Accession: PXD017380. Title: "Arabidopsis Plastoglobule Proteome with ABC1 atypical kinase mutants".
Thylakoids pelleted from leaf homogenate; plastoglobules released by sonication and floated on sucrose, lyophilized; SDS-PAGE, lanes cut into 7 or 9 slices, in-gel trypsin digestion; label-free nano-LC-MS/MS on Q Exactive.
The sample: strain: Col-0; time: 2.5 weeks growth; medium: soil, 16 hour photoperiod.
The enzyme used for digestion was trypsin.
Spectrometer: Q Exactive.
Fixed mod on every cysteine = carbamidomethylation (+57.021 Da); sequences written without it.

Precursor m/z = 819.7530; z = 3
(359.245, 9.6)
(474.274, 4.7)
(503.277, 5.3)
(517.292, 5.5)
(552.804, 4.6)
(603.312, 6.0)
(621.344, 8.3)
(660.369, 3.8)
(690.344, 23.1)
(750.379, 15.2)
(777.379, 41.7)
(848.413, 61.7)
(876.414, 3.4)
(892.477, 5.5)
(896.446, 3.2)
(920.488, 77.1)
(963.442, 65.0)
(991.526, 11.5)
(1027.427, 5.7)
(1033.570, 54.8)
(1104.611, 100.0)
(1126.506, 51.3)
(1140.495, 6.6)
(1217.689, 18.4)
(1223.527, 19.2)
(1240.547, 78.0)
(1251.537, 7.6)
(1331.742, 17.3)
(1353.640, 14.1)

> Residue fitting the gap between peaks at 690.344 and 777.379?
Observed 87.035, residue mass 87.032, matched to serine (S).

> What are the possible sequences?
AGELIHEAVLAINYDASSEDIAR, near certain

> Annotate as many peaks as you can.
| m/z | ion |
|---|---|
| 1104.611 | b11 |
| 1240.547 | y11 |
| 920.488 | b9 |
| 963.442 | y9 |
| 848.413 | y8 |
| 1033.570 | b10 |
| 1126.506 | y10 |
| 777.379 | y7 |
| 690.344 | y6 |
| 1223.527 | y11-NH3 |
| 1217.689 | b12 |
| 1331.742 | b13 |
| 750.379 | b7 |
| 1353.640 | y12 |
| 359.245 | y3 |
| 621.344 | b6 |
| 603.312 | y5 |
| 517.292 | b10++ |
| 474.274 | y4 |
| 552.804 | b11++ |

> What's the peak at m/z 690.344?
Peak at m/z 690.344, assigned y6: the last 6 residues (SEDIAR), charge 1+.

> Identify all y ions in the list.
y3, y4, y5, y6, y7, y8, y9, y10, y11 and y12.

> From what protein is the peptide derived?
Dihydrolipoyl dehydrogenase 1, mitochondrial (LPD1, Q9M5K3), residues 459 to 481 (shared; other genes: 4).

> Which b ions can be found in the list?
b6, b7, b9, b10, b11, b12 and b13.